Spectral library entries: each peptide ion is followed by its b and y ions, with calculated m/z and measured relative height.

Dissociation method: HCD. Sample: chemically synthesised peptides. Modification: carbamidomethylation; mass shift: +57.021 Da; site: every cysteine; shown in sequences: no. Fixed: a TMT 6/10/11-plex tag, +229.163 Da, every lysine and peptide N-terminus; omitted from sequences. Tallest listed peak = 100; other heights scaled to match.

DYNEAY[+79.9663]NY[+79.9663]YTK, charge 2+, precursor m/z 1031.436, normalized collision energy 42
345.197=100 [b1]
376.276=62 [y1]
477.323=33 [y2]
508.260=31 [b2]
622.303=38 [b3]
640.387=23 [y3]
751.346=44 [b4]
822.383=31 [b5]
883.416=5 [y4]
997.459=5 [y5]
1065.413=8 [b6]
1179.456=8 [b7]

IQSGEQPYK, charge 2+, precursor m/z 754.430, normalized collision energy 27
343.254=66 [b1]
376.276=41 [y1]
471.313=38 [b2]
558.345=23 [b3]
615.366=9 [b4]
636.392=100 [y3]
744.409=50 [b5]
764.450=23 [y4]
872.468=69 [b6]
950.514=19 [y6]
1037.547=24 [y7]
1132.584=17 [b8]
1165.605=35 [y8]

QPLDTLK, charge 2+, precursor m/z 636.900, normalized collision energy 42
358.229=100 [b1]
376.276=47 [y1]
455.282=5 [b2]
458.289=2 [y6 2+]
489.360=15 [y2]
568.366=6 [b3]
590.407=42 [y3]
683.393=22 [b4]
705.434=17 [y4]
784.440=6 [b5]
818.518=7 [y5]
915.571=48 [y6]

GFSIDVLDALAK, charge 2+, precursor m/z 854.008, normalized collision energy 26
287.192=7 [b1]
376.276=41 [y1]
434.260=17 [b2]
447.313=34 [y2]
521.292=13 [b3]
560.397=15 [y3]
631.434=100 [y4]
634.376=23 [b4]
746.461=24 [y5]
749.403=71 [b5]
848.472=23 [b6]
859.545=23 [y6]
958.613=54 [y7]
961.556=17 [b7]
1073.640=20 [y8]
1076.583=74 [b8]
1147.620=12 [b9]
1260.704=17 [b10]
1273.756=10 [y10]
1331.741=16 [b11]

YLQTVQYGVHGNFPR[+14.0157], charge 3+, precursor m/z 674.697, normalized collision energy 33
189.135=6 [y1]
286.187=10 [y2]
371.193=100 [y6 2+]
393.234=12 [b1]
420.727=8 [y7 2+]
433.256=6 [y3]
449.238=19 [y8 2+]
506.318=20 [b2]
530.770=24 [y9 2+]
547.299=12 [y4]
594.799=7 [y10 2+]
604.320=85 [y5]
634.376=37 [b3]
644.333=4 [y11 2+]
694.857=2 [y12 2+]
709.885=12 [b10 2+]
735.424=65 [b4]
738.396=4 [b11 2+]
741.379=72 [y6]
758.886=1 [y13 2+]
795.417=4 [b12 2+]
815.428=3 [y14 2+]
834.492=46 [b5]
840.448=12 [y7]
868.952=4 [b13 2+]
897.469=43 [y8]
962.551=33 [b6]
1060.532=29 [y9]
1125.614=5 [b7]
1182.636=18 [b8]
1188.591=17 [y10]
1281.704=12 [b9]
1287.659=2 [y11]

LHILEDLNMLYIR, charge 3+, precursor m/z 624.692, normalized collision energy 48
175.119=18 [y1]
240.660=13 [b2 2+]
288.203=4 [y2]
297.202=7 [b3 2+]
343.254=55 [b1]
353.744=3 [b4 2+]
418.266=2 [b5 2+]
451.266=7 [y3]
475.779=8 [b6 2+]
480.313=100 [b2]
564.350=7 [y4]
593.397=15 [b3]
695.391=4 [y5]
706.481=2 [b4]
809.434=5 [y6]
835.524=1 [b5]
922.518=3 [y7]
950.551=2 [b6]
1037.545=2 [y8]
1166.587=1 [y9]

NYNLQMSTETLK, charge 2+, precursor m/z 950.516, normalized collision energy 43
344.213=100 [b1]
376.276=65 [y1]
489.360=22 [y2]
507.276=45 [b2]
590.407=20 [y3]
621.319=90 [b3]
719.450=7 [y4]
734.403=33 [b4]
820.498=7 [y5]
862.462=33 [b5]
907.530=10 [y6]
993.503=7 [b6]
1038.570=8 [y7]
1080.535=4 [b7]
1166.629=2 [y8]
1181.582=1 [b8]
1279.713=2 [y9]
1310.625=2 [b9]

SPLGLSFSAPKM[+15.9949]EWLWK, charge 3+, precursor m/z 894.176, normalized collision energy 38
317.202=100 [b1]
376.276=79 [y1]
414.255=4 [b2]
527.339=29 [b3]
562.355=71 [y2]
584.361=53 [b4]
675.439=34 [y3]
697.445=36 [b5]
772.466=14 [b11 2+]
784.477=35 [b6]
796.457=4 [y8 2+]
861.518=27 [y4]
875.492=1 [y10 2+]
931.545=17 [b7]
990.561=28 [y5]
1018.577=31 [b8]
1089.614=25 [b9]
1186.667=2 [b10]

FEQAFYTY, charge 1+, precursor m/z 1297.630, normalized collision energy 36
283.129=2 [y2]
377.239=28 [b1]
506.281=68 [b2]
634.340=100 [b3]
705.377=70 [b4]
852.445=32 [b5]
1015.509=6 [b6]
1116.556=1 [b7]